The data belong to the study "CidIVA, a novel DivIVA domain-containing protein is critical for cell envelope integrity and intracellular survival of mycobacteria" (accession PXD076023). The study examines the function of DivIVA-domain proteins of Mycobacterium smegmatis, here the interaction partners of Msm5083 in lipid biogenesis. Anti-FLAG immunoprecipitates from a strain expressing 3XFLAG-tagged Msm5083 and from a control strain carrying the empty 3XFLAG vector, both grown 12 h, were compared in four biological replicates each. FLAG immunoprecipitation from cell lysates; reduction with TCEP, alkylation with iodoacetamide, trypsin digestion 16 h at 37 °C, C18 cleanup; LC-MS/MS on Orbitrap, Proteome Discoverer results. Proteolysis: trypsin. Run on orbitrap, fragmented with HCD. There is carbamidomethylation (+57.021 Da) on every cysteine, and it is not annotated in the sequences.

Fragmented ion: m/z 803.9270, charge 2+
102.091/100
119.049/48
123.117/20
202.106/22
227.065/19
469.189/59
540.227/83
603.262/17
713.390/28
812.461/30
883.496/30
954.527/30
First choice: (pyro)-QIEDALAAVAELQPR
Conf.: 0.90
Competing matches: nothing close
Mods: cyclisation to pyroglutamate on the N-terminus | Elemental formula: C70H115N19O24 | Share of listed intensity explained: 54% | Bond coverage: 6 of 14
Marked peaks: 713.390 (y6+); 812.461 (y7+); 883.496 (y8+); 954.527 (y9+); 469.189 (b4+); 540.227 (b5+)